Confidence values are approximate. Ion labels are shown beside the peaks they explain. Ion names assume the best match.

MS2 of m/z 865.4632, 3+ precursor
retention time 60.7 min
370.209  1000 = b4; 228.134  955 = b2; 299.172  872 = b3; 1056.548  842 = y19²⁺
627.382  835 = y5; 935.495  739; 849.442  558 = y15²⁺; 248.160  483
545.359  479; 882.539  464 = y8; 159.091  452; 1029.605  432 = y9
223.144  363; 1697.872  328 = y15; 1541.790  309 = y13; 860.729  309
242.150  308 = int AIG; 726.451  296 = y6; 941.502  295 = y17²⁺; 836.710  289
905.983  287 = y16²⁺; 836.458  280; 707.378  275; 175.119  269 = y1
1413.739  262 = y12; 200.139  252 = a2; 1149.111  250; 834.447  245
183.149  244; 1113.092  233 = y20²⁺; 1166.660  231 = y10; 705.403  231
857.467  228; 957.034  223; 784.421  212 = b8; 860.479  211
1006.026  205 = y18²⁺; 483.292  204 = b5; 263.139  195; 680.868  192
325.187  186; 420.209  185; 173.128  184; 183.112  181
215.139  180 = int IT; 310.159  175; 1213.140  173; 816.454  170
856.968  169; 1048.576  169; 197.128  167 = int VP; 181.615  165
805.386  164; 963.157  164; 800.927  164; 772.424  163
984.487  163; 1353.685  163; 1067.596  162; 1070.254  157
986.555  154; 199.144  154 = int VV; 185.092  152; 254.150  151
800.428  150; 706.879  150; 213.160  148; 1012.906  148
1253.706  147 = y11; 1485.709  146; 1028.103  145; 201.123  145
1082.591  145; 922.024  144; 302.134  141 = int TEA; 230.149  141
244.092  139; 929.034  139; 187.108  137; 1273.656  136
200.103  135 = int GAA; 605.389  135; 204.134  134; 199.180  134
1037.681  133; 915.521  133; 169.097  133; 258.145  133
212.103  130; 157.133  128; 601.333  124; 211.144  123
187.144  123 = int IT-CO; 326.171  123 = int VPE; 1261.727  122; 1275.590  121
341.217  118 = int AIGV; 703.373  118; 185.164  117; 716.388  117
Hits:
  [Carbamidomethyl]-LGAAITEAIGVQC[Carbamidomethyl]SHFGVVPEILR: 0.75
Neutral mass: 2593.368 Da

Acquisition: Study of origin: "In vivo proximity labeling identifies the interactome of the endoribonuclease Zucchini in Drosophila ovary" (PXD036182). The analysed material came from Drosophila melanogaster. TurboID proximity labeling in Drosophila ovaries was used to map the proximal proteome of the piRNA biogenesis endoribonuclease Zucchini (Zuc). Biotinylated peptides from ovaries expressing Zuc-TurboID were compared with a control TurboID construct, here a nuclear export signal (NES) TurboID. Experimental condition: material: ovary; genotype: transgenic Zucchini-TurboID; treatment: bait: Zucchini-TurboID; extract: streptavidin-enriched biotinylated peptides. Proteins were subjected to digestion with trypsin. Instrument = Orbitrap Eclipse; fragmentation = HCD.